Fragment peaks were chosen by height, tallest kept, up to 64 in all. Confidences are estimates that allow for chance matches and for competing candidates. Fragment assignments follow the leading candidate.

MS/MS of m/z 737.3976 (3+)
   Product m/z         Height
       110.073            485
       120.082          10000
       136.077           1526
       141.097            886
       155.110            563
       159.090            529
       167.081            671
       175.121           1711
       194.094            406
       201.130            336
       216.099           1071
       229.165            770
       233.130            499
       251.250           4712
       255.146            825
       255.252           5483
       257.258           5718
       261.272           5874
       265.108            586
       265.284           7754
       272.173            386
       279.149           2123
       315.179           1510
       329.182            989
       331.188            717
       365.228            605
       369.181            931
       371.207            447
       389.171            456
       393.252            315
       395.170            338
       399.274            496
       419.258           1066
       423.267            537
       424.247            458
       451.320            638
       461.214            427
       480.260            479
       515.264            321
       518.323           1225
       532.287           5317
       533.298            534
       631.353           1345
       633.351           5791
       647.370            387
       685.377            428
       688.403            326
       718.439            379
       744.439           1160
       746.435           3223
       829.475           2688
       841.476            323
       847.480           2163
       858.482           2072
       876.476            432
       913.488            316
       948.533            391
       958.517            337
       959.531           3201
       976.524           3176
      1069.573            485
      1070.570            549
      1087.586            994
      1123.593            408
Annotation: 175.12 (y1), 272.17 (y2), 532.29 (y4), 631.35 (y5), 744.44 (y6), 858.48 (y7), 959.53 (y8), 1087.59 (y9), 419.26 (b1), 518.32 (b2), 633.35 (b3), 746.44 (b4), 847.48 (b5), 976.52 (b6), 1123.59 (b7), 255.15 (y2-NH3), 515.26 (y4-NH3), 1069.57 (y9-H2O), 1070.57 (y9-NH3), 829.48 (b5-H2O), 958.52 (b6-H2O), 718.44 (a4), 948.53 (a6), 216.10 (internal TN), 329.18 (internal TNL), 120.08 (imm(F)), 136.08 (imm(Y))
Putative peptide: (+304.21)-NVDLTEFQTNLVPYPR
Probability correct: 99%
Modifications: a TMTpro tag on the N-terminus | Formula: C94[13C]7H157N23[15N]2O30 | Calculated mass: 2209.1704 Da | Share of listed intensity explained: 52% | Cleavages seen: 14 of 15 | Precursor neutral mass: 2209.171 Da | Cleavage: one end was not made by the enzyme

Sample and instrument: The sample derives from Cricetulus griseus. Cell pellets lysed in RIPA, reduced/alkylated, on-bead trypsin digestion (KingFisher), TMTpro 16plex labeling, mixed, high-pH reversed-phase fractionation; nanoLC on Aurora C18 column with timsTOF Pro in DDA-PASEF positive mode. Experimental condition: run type: fraction series; strain: CHO-K1 GS; material: cells; extract: tryptic peptides, high pH reversed-phase fraction; fraction: fraction 3. The protease here was trypsin. Which instrument? timsTOF Pro.